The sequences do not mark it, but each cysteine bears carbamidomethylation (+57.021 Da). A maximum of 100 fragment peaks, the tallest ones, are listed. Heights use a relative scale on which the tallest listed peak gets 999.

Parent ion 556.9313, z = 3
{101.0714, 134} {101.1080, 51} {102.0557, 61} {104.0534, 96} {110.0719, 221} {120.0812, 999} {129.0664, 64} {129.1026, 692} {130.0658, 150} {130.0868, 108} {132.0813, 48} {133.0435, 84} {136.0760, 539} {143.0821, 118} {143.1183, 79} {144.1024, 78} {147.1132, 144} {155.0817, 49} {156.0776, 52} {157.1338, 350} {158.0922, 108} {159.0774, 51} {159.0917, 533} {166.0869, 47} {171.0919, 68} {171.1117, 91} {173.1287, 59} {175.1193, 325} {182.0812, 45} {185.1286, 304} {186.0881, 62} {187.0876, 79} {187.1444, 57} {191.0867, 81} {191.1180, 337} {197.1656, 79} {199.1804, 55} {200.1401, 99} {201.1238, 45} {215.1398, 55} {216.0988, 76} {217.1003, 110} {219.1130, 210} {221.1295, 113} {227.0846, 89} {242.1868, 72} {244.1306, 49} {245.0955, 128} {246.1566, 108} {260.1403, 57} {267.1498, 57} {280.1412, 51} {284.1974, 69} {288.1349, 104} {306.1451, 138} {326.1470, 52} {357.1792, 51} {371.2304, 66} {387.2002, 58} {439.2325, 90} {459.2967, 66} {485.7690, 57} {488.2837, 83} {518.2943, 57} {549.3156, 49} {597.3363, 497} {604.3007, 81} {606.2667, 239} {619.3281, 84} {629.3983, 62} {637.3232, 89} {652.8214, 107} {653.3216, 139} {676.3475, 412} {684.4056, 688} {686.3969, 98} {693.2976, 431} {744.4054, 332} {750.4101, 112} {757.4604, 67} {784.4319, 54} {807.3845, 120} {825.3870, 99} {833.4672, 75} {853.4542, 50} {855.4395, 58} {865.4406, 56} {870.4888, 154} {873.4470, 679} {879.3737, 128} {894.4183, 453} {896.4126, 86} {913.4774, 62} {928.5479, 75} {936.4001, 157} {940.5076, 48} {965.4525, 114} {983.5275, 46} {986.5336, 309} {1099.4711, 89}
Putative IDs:
#1 ALVASQYGWSGNMER, confident
Modified residues: none | Formula: C72H109N21O23S | Bonds covered: 8 of 14 | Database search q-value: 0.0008 | Termini: one end was not made by the enzyme | Residues the ladder does not order: A1-L2, A4-Q6, G11-E14
What each peak is: 136.0760 is immonium Y, 159.0917 is immonium W, 693.2976 is y6, 157.1338 is a2, 175.1193 is y1, 185.1286 is b2, 606.2667 is y5, 936.4001 is y8, 101.0714 is immonium Q, 879.3737 is y7, 158.0922 is y1-NH3, 104.0534 is immonium M, 1099.4711 is y9, 284.1974 is b3, 371.2304 is internal LVAS, 102.0557 is immonium E

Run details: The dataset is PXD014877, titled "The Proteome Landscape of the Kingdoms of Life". Enzyme: trypsin. Acquisition: HCD on Q Exactive.